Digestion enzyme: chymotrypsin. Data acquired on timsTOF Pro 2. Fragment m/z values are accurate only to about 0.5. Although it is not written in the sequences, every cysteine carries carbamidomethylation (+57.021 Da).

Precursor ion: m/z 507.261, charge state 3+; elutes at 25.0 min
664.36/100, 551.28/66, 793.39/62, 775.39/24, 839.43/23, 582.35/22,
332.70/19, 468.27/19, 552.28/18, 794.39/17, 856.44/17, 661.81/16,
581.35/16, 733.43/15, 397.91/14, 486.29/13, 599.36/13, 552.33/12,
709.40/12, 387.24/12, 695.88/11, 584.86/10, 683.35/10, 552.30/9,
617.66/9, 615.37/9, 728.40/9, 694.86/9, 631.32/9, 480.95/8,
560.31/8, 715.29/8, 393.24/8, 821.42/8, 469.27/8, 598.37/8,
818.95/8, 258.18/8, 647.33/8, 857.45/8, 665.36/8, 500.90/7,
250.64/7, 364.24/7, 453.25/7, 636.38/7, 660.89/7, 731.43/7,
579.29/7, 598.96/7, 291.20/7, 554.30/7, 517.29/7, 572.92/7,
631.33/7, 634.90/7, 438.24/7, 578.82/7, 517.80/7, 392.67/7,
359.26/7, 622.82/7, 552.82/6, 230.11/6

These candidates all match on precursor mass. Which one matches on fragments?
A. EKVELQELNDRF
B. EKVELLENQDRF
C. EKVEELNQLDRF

Option A, EKVELQELNDRF.

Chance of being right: 0.99
Assigned peaks: 230.11: a2 | 258.18: b2 | 332.70: y5^2 | 364.24: b6^2 | 468.27: b4-H2O | 486.29: b4 | 517.80: y8^2 | 551.28: y4 | 552.28: y4+i | 581.35: b5-H2O | 582.35: y9^2 or b5-NH3 | 599.36: b5 | 647.33: y5-NH3 | 664.36: y5 | 665.36: y5+i | 695.88: y11^2 | 709.40: b6-H2O | 775.39: y6-H2O | 793.39: y6 | 794.39: y6+i | 856.44: b7 | 857.45: b7+i